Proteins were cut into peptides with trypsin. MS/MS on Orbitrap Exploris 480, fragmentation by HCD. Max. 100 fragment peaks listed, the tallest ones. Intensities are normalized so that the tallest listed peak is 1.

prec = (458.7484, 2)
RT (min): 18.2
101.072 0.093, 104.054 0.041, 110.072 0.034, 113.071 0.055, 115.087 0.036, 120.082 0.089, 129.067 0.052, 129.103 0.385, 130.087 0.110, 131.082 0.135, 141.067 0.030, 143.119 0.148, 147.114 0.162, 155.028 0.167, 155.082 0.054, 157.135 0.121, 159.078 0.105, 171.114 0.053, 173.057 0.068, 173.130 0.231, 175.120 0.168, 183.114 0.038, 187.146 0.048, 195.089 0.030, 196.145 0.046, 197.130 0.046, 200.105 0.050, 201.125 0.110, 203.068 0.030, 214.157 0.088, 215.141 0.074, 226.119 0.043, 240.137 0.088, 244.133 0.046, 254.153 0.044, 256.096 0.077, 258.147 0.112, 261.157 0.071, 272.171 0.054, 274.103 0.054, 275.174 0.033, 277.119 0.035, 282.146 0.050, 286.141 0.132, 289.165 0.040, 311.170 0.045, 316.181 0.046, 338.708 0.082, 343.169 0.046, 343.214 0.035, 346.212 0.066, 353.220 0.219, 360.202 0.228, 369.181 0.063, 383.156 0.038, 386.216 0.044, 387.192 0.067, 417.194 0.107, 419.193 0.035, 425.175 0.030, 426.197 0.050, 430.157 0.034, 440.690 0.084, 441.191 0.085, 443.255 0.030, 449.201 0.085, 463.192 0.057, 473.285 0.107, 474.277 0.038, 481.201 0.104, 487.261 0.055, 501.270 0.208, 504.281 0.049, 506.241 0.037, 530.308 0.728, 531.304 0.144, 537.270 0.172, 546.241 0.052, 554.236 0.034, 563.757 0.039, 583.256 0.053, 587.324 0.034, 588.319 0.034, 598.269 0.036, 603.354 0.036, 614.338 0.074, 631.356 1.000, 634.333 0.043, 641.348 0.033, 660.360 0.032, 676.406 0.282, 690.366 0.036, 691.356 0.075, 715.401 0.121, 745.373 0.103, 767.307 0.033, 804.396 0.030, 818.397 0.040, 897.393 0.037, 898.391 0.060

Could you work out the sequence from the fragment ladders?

At charge 2+, a precursor m/z of 458.7484 gives a neutral mass of 915.482 Da.

y series from the C-terminal end, starting value H2O + H+ (19.018):
y1 175.120: +156.102 = R
y2 289.165: +114.045 = N
y3 360.202: +71.037 = A
y4 473.285: +113.083 = L/I
y5 530.308: +57.023 = G
y6 631.356: +101.048 = T
From the final y ion to the whole peptide (MH+): 285.13 = a gap that fits E + R, or V + W (order open)

Take a proton (1.007) as the start and read the b series from the N-terminus:
b2 173.057: +172.050 = a gap that fits D + G (order open)
b3 286.141: +113.084 = L/I
b4 387.192: +101.051 = T

Putting the steps together: [gap 172.050]LTGLANR. This is not a full sequence. Read L as L or I.

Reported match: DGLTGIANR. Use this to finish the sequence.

The gap of 172.050 is DG, calculated 172.048.
Whole peptide: calculated 915.477 Da, measured 915.482.

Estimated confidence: 0.99
Assigned peaks: 175.120 is y1, 289.165 is y2, 360.202 is y3, 473.285 is y4, 530.308 is y5, 631.356 is y6, 316.181 is y6^2, 173.057 is b2, 286.141 is b3, 387.192 is b4, 343.169 is y3-17, 614.338 is y6-17, 369.181 is b4-18, 426.197 is b5-18, 258.147 is a3